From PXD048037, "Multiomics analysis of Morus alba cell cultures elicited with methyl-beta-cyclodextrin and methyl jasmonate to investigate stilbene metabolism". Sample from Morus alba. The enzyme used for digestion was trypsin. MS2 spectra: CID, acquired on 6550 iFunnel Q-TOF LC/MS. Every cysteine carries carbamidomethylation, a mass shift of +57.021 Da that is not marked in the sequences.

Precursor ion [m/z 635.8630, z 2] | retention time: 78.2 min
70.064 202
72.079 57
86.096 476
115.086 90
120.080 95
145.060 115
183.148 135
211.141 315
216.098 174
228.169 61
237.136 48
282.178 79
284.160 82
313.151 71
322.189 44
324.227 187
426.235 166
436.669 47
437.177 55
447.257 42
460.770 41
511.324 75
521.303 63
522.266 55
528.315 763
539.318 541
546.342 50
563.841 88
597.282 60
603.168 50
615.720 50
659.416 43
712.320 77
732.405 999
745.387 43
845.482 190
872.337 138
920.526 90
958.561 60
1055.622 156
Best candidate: SGAPLIPLAEFR (prob. 99%)
PTMs: none; Molecular formula: C59H95N15O16; Precursor error: +2.6 ppm; Bonds covered: 7 of 11; Observed mass: 1269.711 Da; Order not fixed by the main ion series: S1-G2, P7-L8, A9-E10, F11-R12
Fragment matches: 732.405 [y6] | 528.315 [y9^2] | 539.318 [b6] | 86.096 [Imm-L/I] | 70.064 [Imm-P] | 845.482 [y7] | 324.227 [internal PLI] | 216.098 [b3] | 426.235 [b5] | 1055.622 [y9] | 145.060 [b2] | 120.080 [Imm-F] | 563.841 [y10^2] | 282.178 [internal APL] | 511.324 [a6] | 313.151 [b4] | 521.303 [b6-H2O] | 958.561 [y8] | 522.266 [y4] | 322.189 [y2]